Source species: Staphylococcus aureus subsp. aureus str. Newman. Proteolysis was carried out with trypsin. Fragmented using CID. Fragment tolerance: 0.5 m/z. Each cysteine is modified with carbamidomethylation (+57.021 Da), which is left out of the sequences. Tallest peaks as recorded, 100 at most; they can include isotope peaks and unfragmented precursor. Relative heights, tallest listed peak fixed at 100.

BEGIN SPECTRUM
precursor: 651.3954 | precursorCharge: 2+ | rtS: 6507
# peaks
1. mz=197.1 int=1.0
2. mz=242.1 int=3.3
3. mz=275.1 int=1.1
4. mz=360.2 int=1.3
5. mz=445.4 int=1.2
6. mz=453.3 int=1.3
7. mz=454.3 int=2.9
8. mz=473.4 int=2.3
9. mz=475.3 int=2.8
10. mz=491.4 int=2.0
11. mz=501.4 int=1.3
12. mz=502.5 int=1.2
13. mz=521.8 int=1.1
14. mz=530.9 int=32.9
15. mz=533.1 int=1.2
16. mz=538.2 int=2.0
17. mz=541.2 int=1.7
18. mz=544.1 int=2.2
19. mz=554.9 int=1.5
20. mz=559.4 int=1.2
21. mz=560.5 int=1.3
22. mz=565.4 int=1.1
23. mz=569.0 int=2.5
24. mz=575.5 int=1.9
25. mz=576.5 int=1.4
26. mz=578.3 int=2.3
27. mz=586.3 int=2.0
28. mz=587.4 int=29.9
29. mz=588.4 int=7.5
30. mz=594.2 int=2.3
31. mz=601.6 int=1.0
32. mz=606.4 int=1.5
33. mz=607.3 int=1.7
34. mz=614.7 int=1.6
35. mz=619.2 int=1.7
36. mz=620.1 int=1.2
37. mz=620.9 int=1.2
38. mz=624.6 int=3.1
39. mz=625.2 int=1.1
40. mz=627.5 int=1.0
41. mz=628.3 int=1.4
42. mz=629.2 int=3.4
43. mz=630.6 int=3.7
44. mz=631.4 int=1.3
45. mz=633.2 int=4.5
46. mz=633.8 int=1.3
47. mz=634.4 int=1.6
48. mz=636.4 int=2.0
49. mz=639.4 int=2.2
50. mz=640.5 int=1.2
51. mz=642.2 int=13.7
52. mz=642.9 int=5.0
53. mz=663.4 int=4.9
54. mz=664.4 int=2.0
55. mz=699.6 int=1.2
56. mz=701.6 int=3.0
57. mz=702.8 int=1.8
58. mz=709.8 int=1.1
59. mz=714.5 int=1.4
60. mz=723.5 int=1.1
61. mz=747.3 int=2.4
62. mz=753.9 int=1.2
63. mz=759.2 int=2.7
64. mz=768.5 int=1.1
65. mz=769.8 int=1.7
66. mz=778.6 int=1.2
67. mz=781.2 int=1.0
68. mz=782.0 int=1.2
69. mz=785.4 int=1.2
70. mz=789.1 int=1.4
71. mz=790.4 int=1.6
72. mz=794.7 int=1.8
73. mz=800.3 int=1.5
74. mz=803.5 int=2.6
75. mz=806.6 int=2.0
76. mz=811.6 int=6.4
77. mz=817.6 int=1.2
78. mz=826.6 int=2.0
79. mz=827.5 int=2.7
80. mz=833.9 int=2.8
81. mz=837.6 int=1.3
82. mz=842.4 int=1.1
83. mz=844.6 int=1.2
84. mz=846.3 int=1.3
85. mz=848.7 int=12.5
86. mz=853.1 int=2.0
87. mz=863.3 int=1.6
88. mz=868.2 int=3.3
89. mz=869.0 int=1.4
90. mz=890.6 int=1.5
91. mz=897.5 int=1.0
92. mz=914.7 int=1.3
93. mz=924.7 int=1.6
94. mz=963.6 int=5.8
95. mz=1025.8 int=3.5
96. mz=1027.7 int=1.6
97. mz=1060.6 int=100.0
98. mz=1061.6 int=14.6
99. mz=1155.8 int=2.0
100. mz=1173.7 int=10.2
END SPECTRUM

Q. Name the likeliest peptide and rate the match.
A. KLPDFILSLGAK
Estimated confidence: 99%

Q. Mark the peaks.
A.
y10	1060.6
y10 2+	530.9
y11 2+	587.4
y10 iso1	1061.6
precursor-H2O 2+	642.2
y8	848.7
y11	1173.7
y9	963.6
b2	242.1
b4	454.3
y5	475.3
b7	827.5

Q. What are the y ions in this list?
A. y5, y8, y9, y10 and y11.